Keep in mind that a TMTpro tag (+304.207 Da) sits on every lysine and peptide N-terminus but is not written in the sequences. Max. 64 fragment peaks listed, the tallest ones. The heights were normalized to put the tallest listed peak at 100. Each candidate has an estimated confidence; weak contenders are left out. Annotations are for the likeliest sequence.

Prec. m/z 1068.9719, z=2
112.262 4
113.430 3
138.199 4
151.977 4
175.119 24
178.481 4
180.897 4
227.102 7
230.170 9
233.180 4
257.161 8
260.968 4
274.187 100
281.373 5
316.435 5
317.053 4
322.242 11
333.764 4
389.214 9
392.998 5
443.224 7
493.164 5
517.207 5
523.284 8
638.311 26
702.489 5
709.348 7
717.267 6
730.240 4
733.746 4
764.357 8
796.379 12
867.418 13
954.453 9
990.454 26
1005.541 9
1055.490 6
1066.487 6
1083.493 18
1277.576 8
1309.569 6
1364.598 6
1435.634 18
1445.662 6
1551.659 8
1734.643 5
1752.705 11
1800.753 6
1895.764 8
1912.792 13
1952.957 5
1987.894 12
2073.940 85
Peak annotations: y1 = 175.119, y2-NH3 = 257.161, y2 = 274.187, y3 = 389.214, b1 = 523.284, b2 = 638.311, b3 = 709.348, y6-CH4SO = 764.357, b4 = 796.379, b5 = 867.418, b6 = 954.453, y8-CH4SO = 990.454, a7 = 1055.490, b7 = 1083.493, y12-CH4SO = 1364.598, y13-CH4SO = 1435.634
Ranked matches:
1) W(+31.99)DASASEPEYM(+15.99)EDVR	fair
2) W(+31.99)DASASEP(+15.99)EYMEDVR	speculative
Same sequence; the site is what is uncertain.
Measured neutral mass: 2135.929 Da

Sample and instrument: Sample organism: Mus musculus. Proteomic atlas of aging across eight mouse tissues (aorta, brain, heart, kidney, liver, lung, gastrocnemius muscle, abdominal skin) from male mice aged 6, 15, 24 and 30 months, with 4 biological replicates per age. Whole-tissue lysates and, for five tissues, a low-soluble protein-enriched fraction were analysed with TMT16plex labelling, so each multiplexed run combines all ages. Protease: trypsin. Run on Orbitrap Fusion Lumos.